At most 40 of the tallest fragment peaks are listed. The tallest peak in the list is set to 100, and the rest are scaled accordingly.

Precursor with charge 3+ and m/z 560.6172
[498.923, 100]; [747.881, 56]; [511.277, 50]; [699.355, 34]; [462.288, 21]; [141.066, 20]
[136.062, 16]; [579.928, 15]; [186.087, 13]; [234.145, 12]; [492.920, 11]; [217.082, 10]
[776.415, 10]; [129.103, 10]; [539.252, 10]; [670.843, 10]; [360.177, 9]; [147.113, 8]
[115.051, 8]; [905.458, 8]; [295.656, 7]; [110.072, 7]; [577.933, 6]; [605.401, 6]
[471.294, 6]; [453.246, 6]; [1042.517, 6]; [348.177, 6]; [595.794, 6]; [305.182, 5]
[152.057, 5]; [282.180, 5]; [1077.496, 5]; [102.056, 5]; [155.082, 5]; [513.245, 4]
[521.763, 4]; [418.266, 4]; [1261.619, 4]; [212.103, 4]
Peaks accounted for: 498.923 y14+++ | 747.881 y14++ | 699.355 y13++ | 186.087 b3 | 234.145 y2 | 776.415 y7 | 129.103 y1-H2O | 670.843 y12++ | 147.113 y1 | 115.051 b2 | 905.458 y8 | 110.072 immonium H | 453.246 int. PGGLQ | 1042.517 y9 | 305.182 y3 | 102.056 immonium E | 513.245 y9-NH3++ | 521.763 y9++ | 418.266 y4 | 212.103 int. PGG
Top hit: GGAPGGLQHETQELASK
P(correct): 99%
Elemental formula: C70H114N22O26
Monoisotopic mass: 1678.8275 Da
Mass error: +1.4 ppm
Residues whose order the peaks leave open: G6-Q8, T11-E13

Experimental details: In terms of species, the sample is from Homo sapiens. Ions fragmented via HCD.